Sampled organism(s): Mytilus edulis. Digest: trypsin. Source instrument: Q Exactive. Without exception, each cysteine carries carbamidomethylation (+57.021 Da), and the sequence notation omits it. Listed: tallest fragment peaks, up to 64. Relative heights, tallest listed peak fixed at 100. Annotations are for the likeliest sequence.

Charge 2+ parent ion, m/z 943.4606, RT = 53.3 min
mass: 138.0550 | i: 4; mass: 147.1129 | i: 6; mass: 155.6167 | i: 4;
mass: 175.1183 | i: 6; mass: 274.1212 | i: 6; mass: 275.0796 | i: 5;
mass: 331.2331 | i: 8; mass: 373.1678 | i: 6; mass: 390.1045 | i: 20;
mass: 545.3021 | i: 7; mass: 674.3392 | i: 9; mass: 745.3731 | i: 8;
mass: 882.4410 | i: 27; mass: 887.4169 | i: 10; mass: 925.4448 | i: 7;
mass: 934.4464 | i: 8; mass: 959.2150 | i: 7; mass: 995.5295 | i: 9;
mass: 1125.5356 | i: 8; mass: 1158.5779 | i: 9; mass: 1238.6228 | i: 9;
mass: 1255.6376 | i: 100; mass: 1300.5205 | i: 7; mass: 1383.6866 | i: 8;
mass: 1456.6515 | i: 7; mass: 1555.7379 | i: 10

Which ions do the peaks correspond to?
175.1183 y1 +R | 545.3021 y4 +QLE | 674.3392 y5 +E | 745.3731 y6 +A | 882.4410 y7 +H | 995.5295 y8 +L | 1158.5779 y9 +Y | 1255.6376 y10 +P | 274.1212 b2 +IC | 1238.6228 y10-NH3 | 934.4464 precursor-H2O(2+) | 275.0796 int(CGG) | 390.1045 int(CGGD)

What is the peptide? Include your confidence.
ICGGDKPYLHAEQLER
Estimated confidence: 0.99
Alternatives: nothing close

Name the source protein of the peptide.
ATL (MEDL_2902, A0A8S3PUR0), residues 334 to 349.

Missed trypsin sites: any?
The peptide contains none.

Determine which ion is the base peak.
Peak at m/z 1255.6376, assigned y10: the last 10 residues (PYLHAEQLER), charge 1+.